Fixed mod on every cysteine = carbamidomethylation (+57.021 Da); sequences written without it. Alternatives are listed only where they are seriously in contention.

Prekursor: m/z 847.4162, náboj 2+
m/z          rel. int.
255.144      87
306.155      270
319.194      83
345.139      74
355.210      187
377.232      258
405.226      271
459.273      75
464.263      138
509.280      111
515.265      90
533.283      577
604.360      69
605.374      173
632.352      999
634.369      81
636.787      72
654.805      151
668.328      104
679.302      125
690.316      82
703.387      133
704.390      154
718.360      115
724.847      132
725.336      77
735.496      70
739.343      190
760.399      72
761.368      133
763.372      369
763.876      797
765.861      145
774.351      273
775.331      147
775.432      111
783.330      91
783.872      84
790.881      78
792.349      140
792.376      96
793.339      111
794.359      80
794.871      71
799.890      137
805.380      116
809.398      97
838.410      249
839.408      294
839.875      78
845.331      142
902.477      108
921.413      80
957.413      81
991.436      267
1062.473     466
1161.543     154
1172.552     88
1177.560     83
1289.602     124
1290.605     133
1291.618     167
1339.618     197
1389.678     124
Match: PAHVQVAAQNCYHAK
Assignment confidence: 0.99
Mods: only the fixed ones | Error: +1.4 ppm | Matched intensity: 50% | Bond coverage: 9 of 14 | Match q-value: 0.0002 | Precursor neutral mass: 1692.818 Da
Marked peaks:
306.155,b3+
355.210,y3+
405.226,b4+
464.263,internal HVQV
515.265,b5-H2O+
533.283,b5+
604.360,a6+
632.352,b6+
636.787,y11-NH3++
703.387,b7+
763.372,y13++
774.351,b14++
792.349,y6+
838.410,precursor-H2O++
902.477,b9+
991.436,y8+
1062.473,y9+
1161.543,y10+
1289.602,y11+
1290.605,y11+ isotope
1291.618,y11+ 2nd isotope
1339.618,b12+

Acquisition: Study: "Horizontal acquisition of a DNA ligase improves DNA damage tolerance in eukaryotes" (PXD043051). Sample source (organism): Adineta vaga. Experimental condition: material: whole animal soluble protein extract. The proteins had been digested by trypsin. The peptides were measured on timsTOF Pro.